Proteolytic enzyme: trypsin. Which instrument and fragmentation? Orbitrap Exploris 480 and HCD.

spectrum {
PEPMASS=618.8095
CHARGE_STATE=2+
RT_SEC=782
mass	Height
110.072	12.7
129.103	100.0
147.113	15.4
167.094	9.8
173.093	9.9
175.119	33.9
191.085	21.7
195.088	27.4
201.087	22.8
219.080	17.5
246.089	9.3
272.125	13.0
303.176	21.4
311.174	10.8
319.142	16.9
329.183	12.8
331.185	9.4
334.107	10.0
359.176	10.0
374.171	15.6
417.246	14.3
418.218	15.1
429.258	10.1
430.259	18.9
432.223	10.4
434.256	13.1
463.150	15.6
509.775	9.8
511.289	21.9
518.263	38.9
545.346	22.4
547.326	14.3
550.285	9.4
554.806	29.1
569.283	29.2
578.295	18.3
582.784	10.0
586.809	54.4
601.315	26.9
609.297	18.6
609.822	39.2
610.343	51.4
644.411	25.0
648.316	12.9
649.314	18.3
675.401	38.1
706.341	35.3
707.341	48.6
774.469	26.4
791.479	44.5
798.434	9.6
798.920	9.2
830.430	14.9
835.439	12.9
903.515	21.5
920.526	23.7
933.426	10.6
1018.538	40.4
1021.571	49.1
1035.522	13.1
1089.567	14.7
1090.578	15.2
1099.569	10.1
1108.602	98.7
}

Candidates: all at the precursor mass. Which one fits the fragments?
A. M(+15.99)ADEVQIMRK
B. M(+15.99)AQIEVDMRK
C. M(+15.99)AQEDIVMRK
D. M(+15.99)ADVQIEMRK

A fits best.

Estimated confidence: 98%
Peak identities:
129.103 y1-H2O
586.809 precursor-CH4SO++
1018.538 y8
675.401 y5
774.469 y6
191.085 a2
903.515 y7
219.080 b2
463.150 b4
147.113 y1
1090.578 y9 13C
1089.567 y9
434.256 y3
334.107 b3
509.775 y8++
Probable co-eluting peptide: KSTEFVKLER/2 at m/z 618.85, with y1 175.119, y3 417.246, y4 545.346, y5 644.411, y6 791.479, y7 920.526, y8 1021.571, y9 1108.602